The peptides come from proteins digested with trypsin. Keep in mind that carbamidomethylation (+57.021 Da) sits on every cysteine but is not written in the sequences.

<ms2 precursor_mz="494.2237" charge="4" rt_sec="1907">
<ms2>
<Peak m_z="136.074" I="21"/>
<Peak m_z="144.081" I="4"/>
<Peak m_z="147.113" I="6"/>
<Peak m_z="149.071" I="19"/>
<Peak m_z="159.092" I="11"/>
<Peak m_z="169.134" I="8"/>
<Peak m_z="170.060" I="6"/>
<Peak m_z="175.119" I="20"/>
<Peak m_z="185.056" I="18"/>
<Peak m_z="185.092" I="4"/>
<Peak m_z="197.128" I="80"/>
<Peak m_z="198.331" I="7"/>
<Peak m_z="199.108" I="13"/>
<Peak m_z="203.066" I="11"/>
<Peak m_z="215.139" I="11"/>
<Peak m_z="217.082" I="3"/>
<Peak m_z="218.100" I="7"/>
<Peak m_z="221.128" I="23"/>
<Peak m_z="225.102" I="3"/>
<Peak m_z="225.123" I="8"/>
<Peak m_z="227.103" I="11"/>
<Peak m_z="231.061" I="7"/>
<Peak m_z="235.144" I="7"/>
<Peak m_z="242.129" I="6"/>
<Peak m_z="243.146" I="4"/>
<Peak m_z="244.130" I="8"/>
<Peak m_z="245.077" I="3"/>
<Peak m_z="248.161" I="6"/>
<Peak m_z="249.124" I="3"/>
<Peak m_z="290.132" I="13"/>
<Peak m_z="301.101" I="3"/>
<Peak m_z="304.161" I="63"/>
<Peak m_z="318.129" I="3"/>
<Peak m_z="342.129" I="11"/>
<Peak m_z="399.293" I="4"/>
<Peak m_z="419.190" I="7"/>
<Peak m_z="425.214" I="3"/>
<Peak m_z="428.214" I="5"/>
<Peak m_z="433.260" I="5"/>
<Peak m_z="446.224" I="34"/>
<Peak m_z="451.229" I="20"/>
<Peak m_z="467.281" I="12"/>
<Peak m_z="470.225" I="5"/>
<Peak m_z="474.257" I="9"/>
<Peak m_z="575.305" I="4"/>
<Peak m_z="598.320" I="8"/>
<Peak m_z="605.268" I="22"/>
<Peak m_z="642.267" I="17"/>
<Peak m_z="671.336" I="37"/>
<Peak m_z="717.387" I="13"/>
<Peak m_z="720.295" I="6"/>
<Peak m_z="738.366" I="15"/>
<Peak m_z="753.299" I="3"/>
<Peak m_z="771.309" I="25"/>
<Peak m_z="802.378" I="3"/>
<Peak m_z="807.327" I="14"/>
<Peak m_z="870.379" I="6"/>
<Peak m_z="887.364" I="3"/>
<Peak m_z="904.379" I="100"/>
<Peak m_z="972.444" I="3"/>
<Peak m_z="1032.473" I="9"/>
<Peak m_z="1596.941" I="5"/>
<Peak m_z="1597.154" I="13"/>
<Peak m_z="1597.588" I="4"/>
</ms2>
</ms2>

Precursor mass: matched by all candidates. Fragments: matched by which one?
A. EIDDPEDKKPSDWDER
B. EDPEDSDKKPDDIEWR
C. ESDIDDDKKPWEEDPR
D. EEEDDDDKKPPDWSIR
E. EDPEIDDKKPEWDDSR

A - EIDDPEDKKPSDWDER.

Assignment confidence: firm, 99%
What each peak is: 159.09: imm(W), 175.12: y1, 215.14: a2, 225.12: b2-H2O, 304.16: y2, 342.13: int. DPE, 419.19: y3, 428.21: int. KPSD, 470.23: int. PEDK, 598.32: int. PEDKK, 605.27: y4, 720.30: y5, 807.33: y6, 904.38: y7, 1032.47: y8
Probable co-eluting peptide: SKPVSIVEGCSYR [z=3] - 425.21: y3, 642.27: y5, 771.31: y6, 870.38: y7